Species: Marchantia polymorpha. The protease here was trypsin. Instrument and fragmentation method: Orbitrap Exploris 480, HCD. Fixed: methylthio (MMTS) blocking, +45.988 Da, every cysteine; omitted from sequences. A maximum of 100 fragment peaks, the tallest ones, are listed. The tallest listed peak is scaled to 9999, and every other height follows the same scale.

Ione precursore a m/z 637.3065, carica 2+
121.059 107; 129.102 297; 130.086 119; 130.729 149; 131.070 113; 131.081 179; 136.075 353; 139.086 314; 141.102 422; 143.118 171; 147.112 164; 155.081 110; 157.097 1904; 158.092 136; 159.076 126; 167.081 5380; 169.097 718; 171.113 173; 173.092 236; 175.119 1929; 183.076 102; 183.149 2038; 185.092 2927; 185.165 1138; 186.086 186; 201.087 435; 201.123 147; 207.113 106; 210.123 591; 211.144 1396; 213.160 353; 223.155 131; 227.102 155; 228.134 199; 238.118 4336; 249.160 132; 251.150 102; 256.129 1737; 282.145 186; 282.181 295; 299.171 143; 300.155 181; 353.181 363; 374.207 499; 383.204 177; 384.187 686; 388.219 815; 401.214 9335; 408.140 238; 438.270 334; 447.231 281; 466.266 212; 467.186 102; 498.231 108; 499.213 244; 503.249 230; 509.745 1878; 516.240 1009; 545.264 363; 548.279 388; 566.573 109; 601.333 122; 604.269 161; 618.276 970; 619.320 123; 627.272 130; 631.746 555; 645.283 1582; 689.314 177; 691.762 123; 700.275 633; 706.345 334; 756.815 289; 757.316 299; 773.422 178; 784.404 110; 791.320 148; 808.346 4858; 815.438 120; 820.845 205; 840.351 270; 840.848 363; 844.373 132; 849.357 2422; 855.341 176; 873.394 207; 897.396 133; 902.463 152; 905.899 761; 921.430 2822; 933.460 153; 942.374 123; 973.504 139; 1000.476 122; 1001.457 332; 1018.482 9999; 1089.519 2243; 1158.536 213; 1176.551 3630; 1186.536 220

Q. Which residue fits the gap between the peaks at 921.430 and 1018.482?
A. Gap of 97.052 observed, consistent with residue mass 97.053 for proline (P).

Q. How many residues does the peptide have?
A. 11 residues.

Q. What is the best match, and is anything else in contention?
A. PSAPLYEDPER
How sure: secure

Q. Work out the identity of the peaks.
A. 131.081 internal SA-28, 136.075 imm Y, 141.102 internal AP-28, 157.097 a2, 158.092 y1-17, 159.076 internal SA, 167.081 b2-18, 169.097 internal AP, 175.119 y1, 183.149 internal PL-28, 185.092 b2, 211.144 internal PL, 227.102 internal PE, 228.134 a3, 238.118 b3-18, 256.129 b3, 282.181 internal APL, 353.181 b4, 374.207 internal PLY, 383.204 y3-18, 384.187 y3-17, 401.214 y3, 408.140 internal YED, 438.270 a5, 466.266 b5, 498.231 y4-18, 499.213 y4-17, 503.249 internal PLYE, 509.745 y8^2+, 516.240 y4, 545.264 y9^2+, 618.276 internal PLYED, 627.272 y5-18, 645.283 y5, 791.320 y6-17, 808.346 y6, 873.394 b8, 921.430 y7, 1000.476 y8-18, 1001.457 y8-17, 1018.482 y8, 1089.519 y9, 1158.536 y10-18, 1176.551 y10

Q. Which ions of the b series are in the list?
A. b2, b3, b4, b5 and b8.

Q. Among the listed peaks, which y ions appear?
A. y1, y3, y4, y5, y6, y7, y8, y9 and y10.